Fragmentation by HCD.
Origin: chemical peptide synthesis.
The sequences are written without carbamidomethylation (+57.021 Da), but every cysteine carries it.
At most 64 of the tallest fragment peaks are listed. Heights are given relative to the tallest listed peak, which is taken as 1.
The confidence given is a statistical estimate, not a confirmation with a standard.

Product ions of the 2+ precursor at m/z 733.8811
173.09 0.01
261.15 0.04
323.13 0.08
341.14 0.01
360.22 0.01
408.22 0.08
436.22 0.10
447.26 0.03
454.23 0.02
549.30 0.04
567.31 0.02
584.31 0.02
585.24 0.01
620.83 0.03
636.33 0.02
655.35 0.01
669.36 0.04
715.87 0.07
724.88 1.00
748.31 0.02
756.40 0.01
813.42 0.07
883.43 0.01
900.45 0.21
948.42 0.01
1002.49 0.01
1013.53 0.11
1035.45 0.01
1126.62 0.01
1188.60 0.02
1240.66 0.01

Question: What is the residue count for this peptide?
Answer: The peptide is 14 residues long.

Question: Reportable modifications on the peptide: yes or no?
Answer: None to report.

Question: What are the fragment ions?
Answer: 724.88 parent-H2O^2, 900.45 y9, 1013.53 y10, 436.22 b4-H2O, 323.13 b3-H2O, 813.42 y8, 669.36 y13^2, 549.30 b5-H2O, 261.15 y2, 447.26 y4, 620.83 y12^2, 567.31 b5, 454.23 b4, 584.31 y5, 1188.60 b12-H2O, 636.33 b6-H2O, 655.35 y6, 1240.66 y12, 1126.62 y11, 756.40 y7, 173.09 internal TA, 883.43 y9-NH3, 341.14 b3, 1002.49 b10-H2O, 360.22 y3

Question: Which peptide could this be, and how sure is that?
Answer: EPNLLSGTAHSVNK
Conf.: near certain

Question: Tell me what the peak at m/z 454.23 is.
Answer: The identity of the m/z 454.23 peak is b4: the first 4 residues (EPNL), charge 1+.

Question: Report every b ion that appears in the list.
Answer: b3, b4 and b5.

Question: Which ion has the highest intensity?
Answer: At m/z 724.88 the ion is parent-H2O^2, which denotes the whole peptide after loss of water.

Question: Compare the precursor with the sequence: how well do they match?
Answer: Calculated m/z: 733.8835; error: -3.3 ppm.